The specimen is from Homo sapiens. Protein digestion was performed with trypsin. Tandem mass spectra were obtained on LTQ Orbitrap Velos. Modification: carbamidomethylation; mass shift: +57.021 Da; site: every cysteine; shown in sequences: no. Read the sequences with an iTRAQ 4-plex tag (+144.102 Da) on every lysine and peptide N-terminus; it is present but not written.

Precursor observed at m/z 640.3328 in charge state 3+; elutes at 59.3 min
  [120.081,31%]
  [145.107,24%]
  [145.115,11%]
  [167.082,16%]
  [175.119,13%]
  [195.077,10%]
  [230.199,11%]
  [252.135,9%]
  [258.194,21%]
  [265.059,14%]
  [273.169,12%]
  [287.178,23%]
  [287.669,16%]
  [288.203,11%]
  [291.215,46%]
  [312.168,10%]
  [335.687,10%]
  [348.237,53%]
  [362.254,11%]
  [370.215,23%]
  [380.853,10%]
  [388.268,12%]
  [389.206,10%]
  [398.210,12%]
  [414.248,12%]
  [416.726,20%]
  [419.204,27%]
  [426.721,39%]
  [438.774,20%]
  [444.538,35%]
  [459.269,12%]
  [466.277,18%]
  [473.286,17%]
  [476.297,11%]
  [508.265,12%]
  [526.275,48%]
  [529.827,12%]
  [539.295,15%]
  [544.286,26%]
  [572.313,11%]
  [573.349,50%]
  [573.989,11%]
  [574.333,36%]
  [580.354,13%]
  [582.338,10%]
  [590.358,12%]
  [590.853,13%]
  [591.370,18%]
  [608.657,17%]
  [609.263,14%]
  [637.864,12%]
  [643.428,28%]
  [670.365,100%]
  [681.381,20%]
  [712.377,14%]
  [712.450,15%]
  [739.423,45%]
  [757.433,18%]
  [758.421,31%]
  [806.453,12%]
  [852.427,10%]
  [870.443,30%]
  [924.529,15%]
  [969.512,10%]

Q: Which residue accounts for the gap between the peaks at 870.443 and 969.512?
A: Gap of 99.069 observed, consistent with residue mass 99.068 for valine (V).

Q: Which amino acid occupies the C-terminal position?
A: K, lysine.

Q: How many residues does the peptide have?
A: It contains 17 residues.

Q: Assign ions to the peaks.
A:
y1 +K: 291.215
y2 +G: 348.237
y3 +Q: 476.297
y4 +P: 573.349
y4^2+: 287.178
y6^2+ +PS[Phospho]: 419.204
b2 +GA: 273.169
b5 +PSS: 544.286
b7 +PA: 712.377
b9 +TG: 870.443
b10 +V: 969.512
y3-17: 459.269
y6-98: 739.423
b5-18: 526.275
b9-18: 852.427

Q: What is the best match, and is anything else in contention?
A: GAPSSPATGVLPS[Phospho]PQGK, 98%

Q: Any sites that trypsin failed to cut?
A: Zero.